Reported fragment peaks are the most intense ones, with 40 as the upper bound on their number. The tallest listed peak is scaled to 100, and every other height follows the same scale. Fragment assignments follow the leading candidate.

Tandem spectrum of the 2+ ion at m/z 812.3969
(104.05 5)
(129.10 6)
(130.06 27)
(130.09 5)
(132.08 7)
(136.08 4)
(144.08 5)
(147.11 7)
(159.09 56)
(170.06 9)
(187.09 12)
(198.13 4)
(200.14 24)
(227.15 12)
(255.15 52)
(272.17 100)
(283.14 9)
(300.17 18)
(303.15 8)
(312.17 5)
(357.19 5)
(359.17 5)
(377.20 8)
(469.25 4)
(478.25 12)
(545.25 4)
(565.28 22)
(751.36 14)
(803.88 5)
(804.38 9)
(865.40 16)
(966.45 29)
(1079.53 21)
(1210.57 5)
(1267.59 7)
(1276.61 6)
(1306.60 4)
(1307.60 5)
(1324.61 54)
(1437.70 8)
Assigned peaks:
147.11,y1
377.20,y3
478.25,y4
565.28,y5
751.36,y6
865.40,y7
966.45,y8
1079.53,y9
1210.57,y10
1267.59,y11
1324.61,y12
1437.70,y13
300.17,b2
357.19,b3
545.25,b5
129.10,y1-H2O
130.09,y1-NH3
1306.60,y12-H2O
272.17,a2
803.88,prec-NH3++
359.17,int(LGGM)
104.05,immonium M
159.09,immonium W
804.38,prec-NH3++ M+1
1307.60,y12-H2O M+1
Proposed peptide: WLGGMLTNWSTTEK
Estimated confidence: confident, 99%
Close rivals: none close
Modifications: none; Mass error: +1.8 ppm; Source protein: Small ribosomal subunit protein uS2c (rps2, P56797); Position in protein: 100-113; Order not fixed by the main ion series: T12-E13

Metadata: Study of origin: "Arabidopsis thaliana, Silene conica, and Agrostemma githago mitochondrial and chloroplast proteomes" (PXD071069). Enzyme: trypsin. Acquisition details: instrument Q Exactive HF, fragmentation HCD.